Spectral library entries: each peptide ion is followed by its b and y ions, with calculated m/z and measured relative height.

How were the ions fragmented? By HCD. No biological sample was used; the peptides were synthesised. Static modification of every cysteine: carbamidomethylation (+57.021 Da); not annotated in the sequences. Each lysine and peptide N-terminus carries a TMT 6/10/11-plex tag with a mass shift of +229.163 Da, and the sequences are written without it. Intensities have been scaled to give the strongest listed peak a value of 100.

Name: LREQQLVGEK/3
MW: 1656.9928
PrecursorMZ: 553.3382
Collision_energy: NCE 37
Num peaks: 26
250.181 6 b2++
314.703 9 b3++
343.254 4 b1
376.276 27 y1
378.732 14 b4++
387.750 2 y5++
442.761 46 b5++
499.303 42 b6++
505.318 12 y2
548.837 23 b7++
562.340 100 y3
577.348 7 b8++
628.398 8 b3
641.869 10 b9++
658.380 2 y9++
661.408 46 y4
756.457 4 b4
774.492 11 y5
884.515 8 b5
902.551 2 y6
997.599 7 b6
1030.609 1 y7
1096.668 4 b7
1153.689 2 b8
1159.652 1 y8
1282.732 2 b9

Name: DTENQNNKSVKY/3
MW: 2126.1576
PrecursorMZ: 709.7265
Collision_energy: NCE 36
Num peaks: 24
345.197 95 b1
446.245 32 b2
539.339 100 y2
541.852 35 y5++
575.287 78 b3
598.874 32 y6++
638.407 43 y3
655.895 34 y7++
689.330 58 b4
701.870 60 b8++
719.925 30 y8++
725.440 100 y4
745.386 68 b9++
776.946 51 y9++
794.920 48 b10++
817.389 50 b5
841.467 27 y10++
891.991 82 y11++
931.432 38 b6
1045.475 29 b7
1082.697 11 y5
1196.740 8 y6
1310.783 8 y7
1402.733 9 b8

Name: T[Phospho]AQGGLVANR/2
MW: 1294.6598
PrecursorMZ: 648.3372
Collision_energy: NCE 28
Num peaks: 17
175.119 37 y1
289.162 6 y2
360.199 22 y3
411.184 85 b1
459.267 16 y4
482.221 12 b2
572.352 6 y5
610.280 30 b3
629.373 9 y6
667.301 11 b4
686.394 46 y7
724.323 7 b5
814.453 29 y8
837.407 22 b6
885.490 100 y9
936.475 23 b7
1007.512 15 b8

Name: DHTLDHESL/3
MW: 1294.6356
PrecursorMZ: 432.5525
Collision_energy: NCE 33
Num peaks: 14
110.071 100 immonium H
132.102 29 y1
219.134 27 y2
241.632 29 b2++
292.156 15 b3++
345.197 35 b1
406.211 28 b5++
474.740 40 b6++
482.256 27 b2
539.262 15 b7++
582.778 10 b8++
583.304 12 b3
696.388 11 b4
811.415 50 b5

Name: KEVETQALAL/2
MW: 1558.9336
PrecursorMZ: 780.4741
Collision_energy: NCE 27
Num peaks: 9
203.139 3 y2
523.318 2 b5++
587.348 15 b6++
622.866 60 b7++
679.408 100 b8++
714.927 90 b9++
944.582 1 b4
1173.688 1 b6
1244.725 2 b7

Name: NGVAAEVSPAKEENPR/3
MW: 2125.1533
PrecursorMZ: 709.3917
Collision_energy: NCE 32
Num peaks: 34
175.119 50 y1
272.172 43 y2
344.213 23 b1
386.215 55 y3
401.235 16 b2
500.303 43 b3
501.283 16 y6++
515.257 34 y4
571.340 39 b4
585.327 84 y8++
628.843 41 y9++
642.377 39 b5
678.378 75 y10++
741.938 18 b11++
742.899 9 y11++
771.420 100 b6
778.418 20 y12++
806.459 43 b12++
813.936 48 y13++
863.470 16 y14++
870.488 45 b7
870.980 52 b13++
891.981 39 y15++
928.002 66 b14++
957.520 30 b8
976.528 32 b15++
1001.558 7 y6
1054.573 16 b9
1072.595 9 y7
1169.648 34 y8
1256.680 30 y9
1355.748 7 y10
1484.791 5 y11
1626.865 7 y13

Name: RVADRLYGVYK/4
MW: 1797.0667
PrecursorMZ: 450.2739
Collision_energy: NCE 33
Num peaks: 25
193.639 10 b1++
270.173 15 y2++
276.506 13 b5+++
314.201 2 b6+++
336.206 16 b4++
368.556 4 b7+++
376.276 88 y1
386.271 2 b1
387.563 15 b8+++
414.256 4 b5++
420.586 8 b9+++
474.940 2 b10+++
539.339 100 y2
552.330 3 b7++
564.342 9 y7++
580.841 16 b8++
621.856 24 y8++
630.375 16 b9++
638.407 7 y3
657.374 7 y9++
671.404 3 b4
695.429 9 y4
706.909 5 y10++
711.906 7 b10++
858.492 3 y5

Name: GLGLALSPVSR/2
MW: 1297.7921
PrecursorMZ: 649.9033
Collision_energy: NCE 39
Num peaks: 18
175.119 63 y1
262.151 10 y2
287.192 42 b1
400.276 23 b2
457.297 27 b3
458.272 24 y4
545.304 16 y5
570.381 48 b4
641.418 100 b5
658.388 15 y6
729.425 20 y7
754.502 41 b6
841.534 55 b7
899.531 31 y9
938.587 3 b8
1012.615 10 y10
1037.656 5 b9
1124.688 8 b10